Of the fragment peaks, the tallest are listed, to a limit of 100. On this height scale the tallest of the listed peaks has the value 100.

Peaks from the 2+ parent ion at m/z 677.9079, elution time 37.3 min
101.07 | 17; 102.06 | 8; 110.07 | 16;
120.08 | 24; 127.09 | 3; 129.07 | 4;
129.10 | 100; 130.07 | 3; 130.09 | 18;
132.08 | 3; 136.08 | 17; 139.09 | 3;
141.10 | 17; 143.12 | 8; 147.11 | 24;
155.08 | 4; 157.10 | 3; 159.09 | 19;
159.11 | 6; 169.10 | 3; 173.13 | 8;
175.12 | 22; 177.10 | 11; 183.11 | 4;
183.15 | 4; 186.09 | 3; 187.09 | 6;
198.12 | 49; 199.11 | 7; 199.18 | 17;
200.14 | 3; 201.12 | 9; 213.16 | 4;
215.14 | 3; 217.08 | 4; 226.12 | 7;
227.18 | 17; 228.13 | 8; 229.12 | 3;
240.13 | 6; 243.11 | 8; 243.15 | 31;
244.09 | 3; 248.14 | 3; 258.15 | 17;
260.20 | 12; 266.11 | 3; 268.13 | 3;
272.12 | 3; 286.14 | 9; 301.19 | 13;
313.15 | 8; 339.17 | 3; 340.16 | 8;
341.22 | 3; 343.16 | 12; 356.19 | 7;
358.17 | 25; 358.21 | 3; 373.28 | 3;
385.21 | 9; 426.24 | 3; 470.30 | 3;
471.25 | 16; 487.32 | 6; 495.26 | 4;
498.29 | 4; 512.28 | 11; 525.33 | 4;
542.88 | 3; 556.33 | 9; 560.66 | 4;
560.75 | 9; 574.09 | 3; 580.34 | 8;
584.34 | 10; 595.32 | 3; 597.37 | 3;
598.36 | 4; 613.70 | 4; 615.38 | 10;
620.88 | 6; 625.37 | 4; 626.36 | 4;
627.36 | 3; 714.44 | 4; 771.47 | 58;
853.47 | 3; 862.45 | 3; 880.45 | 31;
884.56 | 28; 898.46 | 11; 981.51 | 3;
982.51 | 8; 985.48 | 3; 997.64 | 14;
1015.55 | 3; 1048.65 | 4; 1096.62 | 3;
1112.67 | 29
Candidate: [Carbamidomethyl]-GKDLIGVQNLLK
Confidence: 0.85
Modifications: carbamidomethylation on the N-terminus
Error: +2.4 ppm
Observed mass: 1353.801 Da
Order not fixed by the main ion series: none
Labelled peaks:
101.07,Imm-Q
129.10,y1-H2O
130.09,y1-NH3
147.11,y1
226.12,b2-NH3
243.15,b2
260.20,y2
340.16,b3-H2O
341.22,int(NLL)
356.19,int(QNL)
358.17,b3
373.28,y3
426.24,b8-NH3++
470.30,y4-NH3
471.25,b4
487.32,y4
584.34,b5
598.36,y5-NH3
615.38,y5
620.88,y11++
714.44,y6
771.47,y7
884.56,y8
997.64,y9
1112.67,y10

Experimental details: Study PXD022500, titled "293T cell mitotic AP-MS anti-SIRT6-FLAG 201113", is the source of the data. The biological material was derived from Homo sapiens. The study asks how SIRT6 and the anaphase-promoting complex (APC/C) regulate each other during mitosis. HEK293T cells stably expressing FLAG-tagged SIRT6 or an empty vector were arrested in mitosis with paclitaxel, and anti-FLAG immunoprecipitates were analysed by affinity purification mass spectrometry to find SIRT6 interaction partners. Sample details: strain: HEK293T; material: cells; treatment: paclitaxel (mitotic arrest); time: mitosis; medium: DMEM with 10% fetal bovine serum; extract: anti-FLAG immunoprecipitation, in-gel digest. Cleavage enzyme: trypsin. The measurements used Q Exactive HF as the mass spectrometer and HCD for fragmentation.